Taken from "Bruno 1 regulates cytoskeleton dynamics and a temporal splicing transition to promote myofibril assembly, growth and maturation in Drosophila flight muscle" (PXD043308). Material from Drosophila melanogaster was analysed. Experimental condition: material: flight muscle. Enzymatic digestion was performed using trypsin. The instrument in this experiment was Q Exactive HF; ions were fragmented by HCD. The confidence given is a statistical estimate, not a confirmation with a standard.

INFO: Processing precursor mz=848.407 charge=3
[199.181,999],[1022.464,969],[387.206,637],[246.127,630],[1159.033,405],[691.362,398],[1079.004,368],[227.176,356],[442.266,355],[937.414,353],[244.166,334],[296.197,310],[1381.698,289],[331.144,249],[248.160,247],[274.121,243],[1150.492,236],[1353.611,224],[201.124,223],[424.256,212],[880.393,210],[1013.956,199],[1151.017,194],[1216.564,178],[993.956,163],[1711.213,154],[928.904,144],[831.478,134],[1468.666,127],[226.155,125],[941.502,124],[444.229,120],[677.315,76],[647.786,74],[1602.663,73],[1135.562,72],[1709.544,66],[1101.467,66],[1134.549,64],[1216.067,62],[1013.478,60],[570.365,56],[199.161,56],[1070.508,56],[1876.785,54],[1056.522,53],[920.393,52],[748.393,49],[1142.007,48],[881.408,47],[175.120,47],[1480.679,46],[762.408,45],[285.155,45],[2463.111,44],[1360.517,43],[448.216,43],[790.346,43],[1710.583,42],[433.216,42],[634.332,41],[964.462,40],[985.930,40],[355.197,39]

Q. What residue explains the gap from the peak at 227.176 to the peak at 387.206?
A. The spacing of 160.030 matches cysteine (C) with carbamidomethylation, whose residue mass is 160.031.

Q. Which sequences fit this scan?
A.
#1 IIC(cam)IGLNYQDHC(cam)DEQNKPTPK, probability 0.99

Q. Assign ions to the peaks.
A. 199.181 is a2; 1022.464 is y17^2; 387.206 is b3; 246.127 is IC(cam)-CO internal; 1159.033 is y19^2; 1079.004 is y18^2; 227.176 is b2; 442.266 is y4; 937.414 is y15^2; 244.166 is y2; 331.144 is C(cam)IG internal; 274.121 is IC(cam) internal; 1150.492 is y19-NH3^2; 1353.611 is y11; 424.256 is y4-H2O; 880.393 is y14^2; 1013.956 is y17-NH3^2; 1216.564 is y10; 993.956 is y16^2; 928.904 is y15-NH3^2; 1468.666 is y12; 226.155 is y2-H2O; 941.502 is y8; 444.229 is IC(cam)IG internal; 677.315 is y11^2; 570.365 is y5; 1070.508 is y18-NH3^2; 1056.522 is y9; 1142.007 is b19-NH3^2; 285.155 is GLN internal; 790.346 is y13-NH3^2

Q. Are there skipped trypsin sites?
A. Zero.